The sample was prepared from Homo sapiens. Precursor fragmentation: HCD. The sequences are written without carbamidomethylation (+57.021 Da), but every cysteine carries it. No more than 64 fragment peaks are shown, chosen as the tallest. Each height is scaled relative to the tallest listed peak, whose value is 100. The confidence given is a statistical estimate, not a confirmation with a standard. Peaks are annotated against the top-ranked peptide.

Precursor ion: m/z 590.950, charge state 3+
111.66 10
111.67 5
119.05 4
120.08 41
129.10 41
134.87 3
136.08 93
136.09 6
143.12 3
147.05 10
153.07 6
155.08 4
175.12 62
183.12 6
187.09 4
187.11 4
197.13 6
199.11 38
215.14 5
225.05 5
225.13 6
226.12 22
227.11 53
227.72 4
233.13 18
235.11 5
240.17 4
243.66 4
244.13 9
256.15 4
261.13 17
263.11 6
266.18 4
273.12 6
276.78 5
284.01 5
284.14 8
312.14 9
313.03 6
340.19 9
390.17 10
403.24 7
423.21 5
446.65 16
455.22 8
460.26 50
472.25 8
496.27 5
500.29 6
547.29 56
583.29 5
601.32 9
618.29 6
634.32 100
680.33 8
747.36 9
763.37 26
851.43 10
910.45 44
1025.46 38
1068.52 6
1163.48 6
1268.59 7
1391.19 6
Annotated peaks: 175.12 = y_1; 403.24 = y_3; 460.26 = y_4; 547.29 = y_5; 634.32 = y_6; 763.37 = y_7; 1025.46 = y_9; 1268.59 = y_11; 261.13 = b_2; 390.17 = b_3; 273.12 = y_2-17; 233.13 = a_2; 199.11 = internal PE-28; 227.11 = internal PE; 235.11 = internal DF-28; 244.13 = internal DK; 263.11 = internal DF; 340.19 = internal PEI; 455.22 = internal PEID; 472.25 = internal IDKD; 120.08 = immonium F; 136.08 = immonium Y
Candidate: YPEIDKDFESSGLDR
Match probability: 99%
Runners-up: -
Formula: C77H115N19O29; Source protein: Tubulin-specific chaperone C (TBCC, Q15814); Location: 296-310; Precursor neutral mass: 1769.828 Da